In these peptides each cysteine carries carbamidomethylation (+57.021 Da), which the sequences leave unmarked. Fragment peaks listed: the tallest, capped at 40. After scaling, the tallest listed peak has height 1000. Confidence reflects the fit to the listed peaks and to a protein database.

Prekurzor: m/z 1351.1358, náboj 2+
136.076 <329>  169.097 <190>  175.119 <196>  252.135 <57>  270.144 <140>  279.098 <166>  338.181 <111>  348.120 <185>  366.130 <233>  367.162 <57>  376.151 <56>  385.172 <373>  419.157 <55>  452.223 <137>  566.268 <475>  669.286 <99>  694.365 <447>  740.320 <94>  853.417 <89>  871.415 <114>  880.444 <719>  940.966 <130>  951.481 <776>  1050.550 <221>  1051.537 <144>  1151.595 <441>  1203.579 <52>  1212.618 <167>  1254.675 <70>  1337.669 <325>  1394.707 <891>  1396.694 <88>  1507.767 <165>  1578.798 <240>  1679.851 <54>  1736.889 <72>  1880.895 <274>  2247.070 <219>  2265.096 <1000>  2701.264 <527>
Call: YDSAPATDGSGTALGWTVAWKNNYR (prob. 99%)
Molecular formula: C120H173N33O39
Theoretical neutral mass: 2700.2568 Da
Mass error: +0.1 ppm
Explained intensity: 88%
Backbone bonds with an ion: 19 of 24
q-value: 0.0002
Protein: Streptavidin (P22629)
Organism: Streptomyces avidinii
Neutral mass: 2700.257 Da
Residues the ladder does not order: Y1-D2, P5-D8, G9-S10
Peak annotations: y21 2265.10; y11 1394.71; y7 951.48; y6 880.44; p 2701.26; y4 566.27; y5 694.37; y9 1151.60; int. PATD 385.17; imm(Y) 136.08; y10 1337.67; y13 1578.80; b3 366.13; y8 1050.55; y21-H2O 2247.07; y1 175.12; int. AP 169.10; b3-H2O 348.12; b2 279.10; y12 1507.77; int. PAT 270.14; y3 452.22; y17^2+ 940.97; y2 338.18; y15 1736.89; int. PAT-H2O 252.14; b4-H2O 419.16; y14 1679.85; y23-NH3^2+ 1203.58

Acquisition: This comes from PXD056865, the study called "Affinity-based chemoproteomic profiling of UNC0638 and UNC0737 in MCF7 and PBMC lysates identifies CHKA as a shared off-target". Species: Homo sapiens. Experimental condition: strain: MCF7; material: whole cell lysate; extract: affinity pull-down on immobilised UNC0965 (biotinylated UNC0638). Digest: trypsin. Instrument | Q Exactive. Fragments with a clear isotope pattern were recalculated as singly charged ions.